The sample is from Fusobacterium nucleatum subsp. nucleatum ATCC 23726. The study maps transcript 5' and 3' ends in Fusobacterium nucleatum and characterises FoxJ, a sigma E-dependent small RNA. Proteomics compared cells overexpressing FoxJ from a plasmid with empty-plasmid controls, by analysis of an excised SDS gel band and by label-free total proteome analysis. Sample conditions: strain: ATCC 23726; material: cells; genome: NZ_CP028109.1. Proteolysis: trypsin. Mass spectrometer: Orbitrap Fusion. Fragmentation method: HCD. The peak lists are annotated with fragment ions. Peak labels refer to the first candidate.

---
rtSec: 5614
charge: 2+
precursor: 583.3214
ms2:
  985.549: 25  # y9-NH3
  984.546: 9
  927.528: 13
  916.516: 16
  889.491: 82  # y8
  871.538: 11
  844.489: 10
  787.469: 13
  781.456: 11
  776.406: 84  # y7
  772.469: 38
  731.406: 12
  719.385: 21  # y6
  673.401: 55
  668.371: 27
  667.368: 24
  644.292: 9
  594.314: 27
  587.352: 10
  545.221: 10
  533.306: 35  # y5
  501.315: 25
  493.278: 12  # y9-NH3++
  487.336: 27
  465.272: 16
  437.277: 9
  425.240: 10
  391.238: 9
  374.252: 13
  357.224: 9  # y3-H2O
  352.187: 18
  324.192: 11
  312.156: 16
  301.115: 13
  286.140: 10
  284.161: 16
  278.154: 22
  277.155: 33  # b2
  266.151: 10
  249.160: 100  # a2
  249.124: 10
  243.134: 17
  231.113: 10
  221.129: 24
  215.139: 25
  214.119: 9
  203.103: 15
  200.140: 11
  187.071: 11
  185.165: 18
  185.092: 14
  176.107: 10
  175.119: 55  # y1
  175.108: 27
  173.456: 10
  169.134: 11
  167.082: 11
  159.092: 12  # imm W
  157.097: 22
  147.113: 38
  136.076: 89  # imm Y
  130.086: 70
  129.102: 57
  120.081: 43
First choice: YLLGWGTVTR
Assignment confidence: confident
Mods: none; Elemental formula: C55H84N14O14; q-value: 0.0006; Protein: ABC transporter, substrate-binding protein, family 5 (oppA3, D5RBV3); Position in protein: 404-413; Species: Fusobacterium nucleatum; Neutral mass: 1164.628 Da; Peptide ends: one end was not made by the enzyme